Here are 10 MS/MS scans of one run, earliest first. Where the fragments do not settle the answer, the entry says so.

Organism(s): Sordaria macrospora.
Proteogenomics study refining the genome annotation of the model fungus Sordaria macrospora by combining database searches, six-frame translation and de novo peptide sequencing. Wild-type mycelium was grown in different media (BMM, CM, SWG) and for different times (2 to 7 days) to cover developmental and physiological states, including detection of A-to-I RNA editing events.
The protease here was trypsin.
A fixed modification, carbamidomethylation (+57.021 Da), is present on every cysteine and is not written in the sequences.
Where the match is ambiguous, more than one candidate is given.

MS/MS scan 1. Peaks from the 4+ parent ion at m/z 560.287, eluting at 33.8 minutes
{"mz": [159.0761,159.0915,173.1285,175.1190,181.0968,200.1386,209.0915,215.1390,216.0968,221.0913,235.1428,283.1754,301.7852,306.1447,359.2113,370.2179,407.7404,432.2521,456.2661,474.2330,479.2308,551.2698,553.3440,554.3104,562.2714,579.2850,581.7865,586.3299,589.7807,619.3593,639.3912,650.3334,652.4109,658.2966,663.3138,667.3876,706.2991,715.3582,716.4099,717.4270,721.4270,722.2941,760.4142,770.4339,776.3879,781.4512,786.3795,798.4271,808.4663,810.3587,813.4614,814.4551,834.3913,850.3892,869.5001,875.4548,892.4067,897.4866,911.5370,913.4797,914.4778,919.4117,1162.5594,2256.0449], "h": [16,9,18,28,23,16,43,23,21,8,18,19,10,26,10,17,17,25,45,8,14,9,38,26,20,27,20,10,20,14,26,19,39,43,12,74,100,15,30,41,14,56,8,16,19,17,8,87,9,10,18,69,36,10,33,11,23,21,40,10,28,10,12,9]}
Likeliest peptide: VNRPSIM[+15.9949]VYGGTIKPGCNMK
Probability correct: 70%
Other candidates: VNRPSIMVYGGTIKPGCNM[+15.9949]K, probability 20%
Measured neutral mass: 2237.119 Da
Marked peaks (first sequence):
706.2991	y6
667.3876	b6
834.3913	y7
639.3912	a6
554.3104	b5
216.0968	internal GGT
562.2714	y15^3
581.7865	y11^2
283.1754	internal KPG
370.2179	b3
663.3138	y12^2
1162.5594	y11
913.4797	b8
786.3795	y14^2
474.2330	y8^2
Likely co-fragmented peptide: RPVSIVESCAM[+15.9949]ASVR, 3+, precursor 559.95. Ions: y1 175.1190, y4 432.2521, b5 553.3440, y5 579.2850, b6 652.4109, b7 781.4512, y7 810.3587

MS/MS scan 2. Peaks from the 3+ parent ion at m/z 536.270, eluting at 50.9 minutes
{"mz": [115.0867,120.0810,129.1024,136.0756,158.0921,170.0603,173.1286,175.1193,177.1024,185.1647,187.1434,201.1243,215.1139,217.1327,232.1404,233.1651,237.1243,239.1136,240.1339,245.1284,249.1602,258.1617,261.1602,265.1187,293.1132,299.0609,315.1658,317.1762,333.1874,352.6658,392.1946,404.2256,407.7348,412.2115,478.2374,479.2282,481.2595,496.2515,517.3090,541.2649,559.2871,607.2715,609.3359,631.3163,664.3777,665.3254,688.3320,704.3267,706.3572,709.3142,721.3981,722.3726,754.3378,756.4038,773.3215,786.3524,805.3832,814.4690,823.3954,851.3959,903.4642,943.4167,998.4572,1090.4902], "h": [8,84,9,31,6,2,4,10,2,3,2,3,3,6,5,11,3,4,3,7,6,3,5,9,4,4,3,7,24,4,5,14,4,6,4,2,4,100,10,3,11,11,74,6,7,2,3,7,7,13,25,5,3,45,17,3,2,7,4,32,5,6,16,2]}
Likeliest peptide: YEKGEPFFLYTGR
Probability correct: 99%
Share of listed intensity explained: 71%
From protein: Tryptophan--tRNA ligase, cytoplasmic (SMACR_06611, A0A8S8ZID7)
Measured neutral mass: 1605.788 Da
Marked peaks:
496.2515	y4
120.0810	F immonium
609.3359	y5
756.4038	y6
851.3959	b7
136.0756	Y immonium
333.1874	y3
998.4572	b8
233.1651	internal FL-CO
607.2715	b5
175.1193	y1
265.1187	a2
245.1284	internal PF
704.3267	b6
217.1327	internal PF-CO
158.0921	y1-NH3
232.1404	y2
392.1946	internal PFF
261.1602	internal FL
722.3726	y12^2
903.4642	y7
478.2374	y4-H2O
823.3954	a7
352.6658	b6^2
293.1132	b2
315.1658	internal EKG
688.3320	b11^2
215.1139	y2-NH3
479.2282	y4-NH3
Likely co-fragmented peptide: THGFSGADLGFITQR, 3+, precursor 536.27. Ions: b2 239.1136, y3 404.2256, y4 517.3090, y5 664.3777, y6 721.3981, b8 773.3215, b11 1090.4902

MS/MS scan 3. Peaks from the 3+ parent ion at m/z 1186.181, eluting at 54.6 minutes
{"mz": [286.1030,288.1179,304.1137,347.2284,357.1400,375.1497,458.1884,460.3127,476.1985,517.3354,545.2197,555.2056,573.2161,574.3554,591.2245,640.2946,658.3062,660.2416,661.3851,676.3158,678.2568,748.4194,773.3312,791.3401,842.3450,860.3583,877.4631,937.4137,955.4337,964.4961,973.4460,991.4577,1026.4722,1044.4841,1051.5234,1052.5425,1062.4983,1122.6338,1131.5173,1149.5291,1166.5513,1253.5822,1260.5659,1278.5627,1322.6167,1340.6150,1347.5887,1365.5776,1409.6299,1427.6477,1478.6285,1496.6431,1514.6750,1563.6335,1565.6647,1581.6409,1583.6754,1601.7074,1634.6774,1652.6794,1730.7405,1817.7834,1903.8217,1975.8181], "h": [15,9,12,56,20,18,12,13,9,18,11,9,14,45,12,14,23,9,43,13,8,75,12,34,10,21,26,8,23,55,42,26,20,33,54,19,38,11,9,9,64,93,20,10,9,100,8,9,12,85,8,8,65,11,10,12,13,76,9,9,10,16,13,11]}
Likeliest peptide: TGSETSLDSLASESSEASSESSSSSDSSESSGGLLSK
Probability correct: 99%
Share of listed intensity explained: 83%
From protein: Mitochondrial-processing peptidase subunit alpha (SMACR_00087, A0A8S8ZDQ6)
Measured neutral mass: 3555.521 Da
Marked peaks:
1340.6150	y14
1253.5822	y13
1427.6477	y15
1601.7074	y17
748.4194	y8
1514.6750	y16
1166.5513	y12
347.2284	y3
964.4961	y10
1051.5234	y11
574.3554	y6
661.3851	y7
973.4460	b10-H2O
1062.4983	b11
791.3401	b8
1044.4841	b11-H2O
991.4577	b10
877.4631	y9
658.3062	b7-H2O
860.3583	b9-H2O
357.1400	b4-H2O
1260.5659	b13-H2O
375.1497	b4
517.3354	y5
1817.7834	y19
286.1030	internal SES-H2O
676.3158	b7
460.3127	y4
304.1137	internal SES
458.1884	b5-H2O
773.3312	b8-H2O
1409.6299	y15-H2O
545.2197	b6-H2O
1730.7405	y18
1278.5627	b13
288.1179	internal ASE
1131.5173	b12-H2O
476.1985	b5
1322.6167	y14-H2O
1149.5291	b12
1347.5887	b14-H2O

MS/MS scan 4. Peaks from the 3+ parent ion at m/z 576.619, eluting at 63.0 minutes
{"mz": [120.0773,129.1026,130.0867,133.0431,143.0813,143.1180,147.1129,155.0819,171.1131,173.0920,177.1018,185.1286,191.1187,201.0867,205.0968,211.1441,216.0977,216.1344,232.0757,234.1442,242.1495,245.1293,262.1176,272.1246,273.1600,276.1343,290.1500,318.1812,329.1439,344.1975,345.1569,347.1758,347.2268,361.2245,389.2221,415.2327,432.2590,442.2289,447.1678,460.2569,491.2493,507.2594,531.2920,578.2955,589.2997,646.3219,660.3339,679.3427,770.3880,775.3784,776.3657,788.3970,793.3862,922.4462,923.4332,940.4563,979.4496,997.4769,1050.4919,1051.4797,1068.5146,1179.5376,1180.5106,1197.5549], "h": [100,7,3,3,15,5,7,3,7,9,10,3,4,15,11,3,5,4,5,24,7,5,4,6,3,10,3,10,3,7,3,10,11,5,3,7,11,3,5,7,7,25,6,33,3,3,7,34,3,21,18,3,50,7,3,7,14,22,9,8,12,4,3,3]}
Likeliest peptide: AAFGLAEAGFNTACISK
Probability correct: 99%
Share of listed intensity explained: 73%
From protein: Succinate dehydrogenase [ubiquinone] flavoprotein subunit, mitochondrial (SMACR_01605, A0A8S9A099)
Measured neutral mass: 1726.835 Da
Marked peaks:
793.3862	y7
679.3427	y6
578.2955	y5
507.2594	y4
234.1442	y2
997.4769	y9
775.3784	y7-H2O
776.3657	y7-NH3
201.0867	internal AE
143.0813	b2
1068.5146	y10
205.0968	internal FG
432.2590	a5
347.2268	y3
177.1018	internal FG-CO
276.1343	internal AFG
318.1812	internal FGL
173.0920	internal TA
1051.4797	y10-NH3
129.1026	y1-H2O
242.1495	internal GLA
660.3339	b7
147.1129	y1
171.1131	internal GL
460.2569	b5
940.4563	y8
922.4462	y8-H2O
272.1246	internal AEA
531.2920	b6
447.1678	internal NTAC
232.0757	internal AC
216.0977	internal NT
245.1293	y4-H2O^2
143.1180	internal GL-CO
262.1176	internal FN
1179.5376	y11-H2O
216.1344	y2-H2O
130.0867	y1-NH3
788.3970	b9
1197.5549	y11
923.4332	y8-NH3
290.1500	b3
770.3880	b9-H2O
155.0819	internal TA-H2O
345.1569	internal ACI
185.1286	internal LA
133.0431	C(cam) immonium
329.1439	internal AEAG

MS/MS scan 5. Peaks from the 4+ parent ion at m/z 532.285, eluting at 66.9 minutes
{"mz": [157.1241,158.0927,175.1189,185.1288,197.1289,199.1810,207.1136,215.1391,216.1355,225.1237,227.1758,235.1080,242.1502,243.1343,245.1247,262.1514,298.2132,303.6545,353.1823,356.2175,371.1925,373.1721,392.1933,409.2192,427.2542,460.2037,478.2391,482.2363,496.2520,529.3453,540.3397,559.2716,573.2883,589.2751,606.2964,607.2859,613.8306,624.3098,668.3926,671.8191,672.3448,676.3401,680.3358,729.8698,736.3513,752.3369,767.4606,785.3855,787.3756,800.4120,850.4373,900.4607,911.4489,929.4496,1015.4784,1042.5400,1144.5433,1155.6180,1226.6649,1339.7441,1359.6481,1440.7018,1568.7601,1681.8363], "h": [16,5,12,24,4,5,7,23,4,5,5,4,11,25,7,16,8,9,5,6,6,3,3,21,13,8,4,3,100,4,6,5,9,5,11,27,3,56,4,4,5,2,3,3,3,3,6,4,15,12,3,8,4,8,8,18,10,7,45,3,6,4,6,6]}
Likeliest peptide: ALLELQVSKEDLYQSFSR
Probability correct: 99%
Share of listed intensity explained: 84%
From protein: Elongation factor 2 (SMACR_00852, A0A8S9A7J5)
Measured neutral mass: 2125.111 Da
Marked peaks:
496.2520	y4
624.3098	y5
1226.6649	b11
607.2859	y5-NH3
243.1343	internal LE
185.1288	b2
215.1391	internal LE-CO
409.2192	y3
262.1514	y2
787.3756	y6
427.2542	b4
175.1189	y1
606.2964	y5-H2O
242.1502	internal LQ
1144.5433	y9
303.6545	y5-H2O^2
900.4607	y7
298.2132	b3
1015.4784	y8
460.2037	internal SKED
207.1136	internal SF-CO
245.1247	y2-NH3
1568.7601	y13-H2O
356.2175	internal LLE
767.4606	b7
1681.8363	y14-H2O
1359.6481	y11
371.1925	internal ELQ
540.3397	b5
199.1810	internal LL-CO
353.1823	internal ELQ-H2O
227.1758	internal LL
158.0927	y1-NH3
225.1237	internal LE-H2O
478.2391	y4-H2O
785.3855	y13-NH3^2
671.8191	y11-NH3^2
668.3926	b6
1440.7018	y12-H2O
235.1080	internal SF
216.1355	internal SK
850.4373	y14^2
729.8698	y12^2
680.3358	y11^2
613.8306	b11^2
392.1933	y3-NH3
1339.7441	b12
373.1721	internal KED

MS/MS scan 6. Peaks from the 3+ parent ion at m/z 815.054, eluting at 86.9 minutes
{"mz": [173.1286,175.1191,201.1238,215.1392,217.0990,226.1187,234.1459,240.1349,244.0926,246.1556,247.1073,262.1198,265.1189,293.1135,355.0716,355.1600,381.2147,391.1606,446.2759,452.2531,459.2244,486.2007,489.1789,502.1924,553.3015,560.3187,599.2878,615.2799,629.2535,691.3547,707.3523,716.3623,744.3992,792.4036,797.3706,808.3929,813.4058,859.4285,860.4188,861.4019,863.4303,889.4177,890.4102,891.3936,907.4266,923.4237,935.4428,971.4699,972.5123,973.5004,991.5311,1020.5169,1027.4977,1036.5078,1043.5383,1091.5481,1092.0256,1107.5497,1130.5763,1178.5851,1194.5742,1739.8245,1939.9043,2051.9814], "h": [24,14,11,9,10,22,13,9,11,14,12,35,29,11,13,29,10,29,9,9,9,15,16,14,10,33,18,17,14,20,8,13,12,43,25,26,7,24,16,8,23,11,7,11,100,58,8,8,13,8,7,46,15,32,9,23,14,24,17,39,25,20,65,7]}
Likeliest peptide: EYPQEM[+15.9949]ISTGISAIDTMNSIAR
Probability correct: 99%
Share of listed intensity explained: 39%
From protein: Vacuolar proton pump subunit B (SMACR_06242, A0A8S8ZRD6)
Measured neutral mass: 2442.140 Da
Marked peaks:
907.4266	y8
1020.5169	y9
792.4036	y7
1178.5851	y11
560.3187	y5
265.1189	a2
355.1600	internal PQE
1091.5481	y10
691.3547	y6
615.2799	internal PQEM[+15.9949]I
1027.4977	y19^2
246.1556	y2
175.1191	y1
629.2535	b5-H2O
716.3623	y14-H2O^2
889.4177	y8-H2O
293.1135	b2
446.2759	y4
890.4102	y8-NH3

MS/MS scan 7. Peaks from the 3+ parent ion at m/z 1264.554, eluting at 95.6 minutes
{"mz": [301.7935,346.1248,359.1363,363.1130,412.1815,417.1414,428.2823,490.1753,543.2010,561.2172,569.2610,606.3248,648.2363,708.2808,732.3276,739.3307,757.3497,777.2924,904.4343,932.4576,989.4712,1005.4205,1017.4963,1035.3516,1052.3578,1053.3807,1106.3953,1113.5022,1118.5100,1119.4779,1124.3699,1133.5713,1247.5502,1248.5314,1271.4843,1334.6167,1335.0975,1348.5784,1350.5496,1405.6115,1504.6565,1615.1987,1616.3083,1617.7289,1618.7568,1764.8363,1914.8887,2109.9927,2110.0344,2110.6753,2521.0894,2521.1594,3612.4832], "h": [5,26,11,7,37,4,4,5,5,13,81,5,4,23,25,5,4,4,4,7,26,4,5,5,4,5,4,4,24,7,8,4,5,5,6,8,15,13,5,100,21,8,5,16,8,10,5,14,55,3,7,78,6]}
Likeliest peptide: TEDMSPTCMAFPQADPTFFLVGTEEGSIYPCHR
Probability correct: 90%
Share of listed intensity explained: 73%
From protein: Cytoplasmic dynein 1 intermediate chain 2 (SMACR_04637, A0A8S9A4H4)
Measured neutral mass: 3790.640 Da
Marked peaks:
1405.6115	y12
569.2610	y4
2521.1594	y22
412.1815	internal PQAD
346.1248	b3
989.4712	y8
732.3276	y5
1118.5100	y9
708.2808	internal PTCMAF
1504.6565	y13
2109.9927	y18
1348.5784	y11
561.2172	internal PTCMA
359.1363	internal PTC
1764.8363	y15
1334.6167	y23^2
363.1130	internal CMA
932.4576	y7
1271.4843	b11
490.1753	internal PTCM
1247.5502	y10
1035.3516	b9-H2O
606.3248	internal PTFFL
1053.3807	b9
1106.3953	b10-H2O

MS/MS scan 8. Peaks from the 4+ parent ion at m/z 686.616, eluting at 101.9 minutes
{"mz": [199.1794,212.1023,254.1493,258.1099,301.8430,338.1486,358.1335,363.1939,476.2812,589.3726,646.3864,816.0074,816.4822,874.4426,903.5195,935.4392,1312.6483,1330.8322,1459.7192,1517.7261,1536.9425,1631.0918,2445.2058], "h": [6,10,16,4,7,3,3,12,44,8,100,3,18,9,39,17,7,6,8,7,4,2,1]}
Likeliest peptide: ATVFQDATHILDFGPGGISGLGILTSR
Probability correct: 90%
Share of listed intensity explained: 78%
From protein: Fatty acid synthase subunit beta (SMACR_00840, A0A8S8ZKQ6)
Measured neutral mass: 2742.435 Da
Marked peaks:
646.3864	y6
476.2812	y4
903.5195	y9
816.4822	y8
254.1493	b3-H2O
363.1939	y3
212.1023	internal GPG
589.3726	y5
1459.7192	b13
1312.6483	b12

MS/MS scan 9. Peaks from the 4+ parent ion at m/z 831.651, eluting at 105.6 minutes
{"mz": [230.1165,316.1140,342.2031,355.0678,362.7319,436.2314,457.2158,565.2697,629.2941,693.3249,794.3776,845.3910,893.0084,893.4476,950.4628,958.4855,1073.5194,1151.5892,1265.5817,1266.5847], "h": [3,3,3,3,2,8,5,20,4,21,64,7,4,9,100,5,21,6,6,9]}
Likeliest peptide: EKMDLIDLDEDTIDAEVLDSLGVTQENFR
Probability correct: 90%
Share of listed intensity explained: 88%
From protein: CDC48 protein (SMACR_00109, A0A8S8ZNS3)
Measured neutral mass: 3322.575 Da
Marked peaks:
950.4628	y8
794.3776	y6
1073.5194	b9
693.3249	y5
565.2697	y4
893.4476	y7
436.2314	y3
845.3910	b7
1265.5817	y11
958.4855	b8
342.2031	internal DLI
316.1140	internal DAE

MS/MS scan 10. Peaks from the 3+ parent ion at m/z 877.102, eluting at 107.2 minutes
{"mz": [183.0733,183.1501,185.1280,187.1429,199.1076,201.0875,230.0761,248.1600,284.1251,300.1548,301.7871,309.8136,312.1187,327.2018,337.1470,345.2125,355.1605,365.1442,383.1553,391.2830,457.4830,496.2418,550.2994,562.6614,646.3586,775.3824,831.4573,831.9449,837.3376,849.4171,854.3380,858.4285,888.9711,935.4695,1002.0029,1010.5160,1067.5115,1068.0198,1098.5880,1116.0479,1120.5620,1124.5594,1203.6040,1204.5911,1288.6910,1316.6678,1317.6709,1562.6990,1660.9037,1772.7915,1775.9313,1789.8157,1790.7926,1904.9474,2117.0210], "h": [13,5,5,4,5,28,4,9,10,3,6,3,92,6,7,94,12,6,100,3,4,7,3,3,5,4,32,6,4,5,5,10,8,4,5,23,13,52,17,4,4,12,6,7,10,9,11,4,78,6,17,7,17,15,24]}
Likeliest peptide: [-17.0265]-QAEALDNEDPIAFIRDEFNIPTK
Probability correct: 90%
Share of listed intensity explained: 60%
From protein: Kynureninase (BNA5, A0A8S8ZVG0)
Measured neutral mass: 2628.284 Da
Marked peaks:
383.1553	b4
345.2125	y3
312.1187	b3
1660.9037	y14
201.0875	internal AE
2117.0210	y18-NH3
1775.9313	y15
183.0733	b2
355.1605	a4
284.1251	a3
248.1600	y2
496.2418	b5
365.1442	b4-H2O
327.2018	y3-H2O
199.1076	internal PT
185.1280	internal AL
230.0761	internal DN
300.1548	internal ALD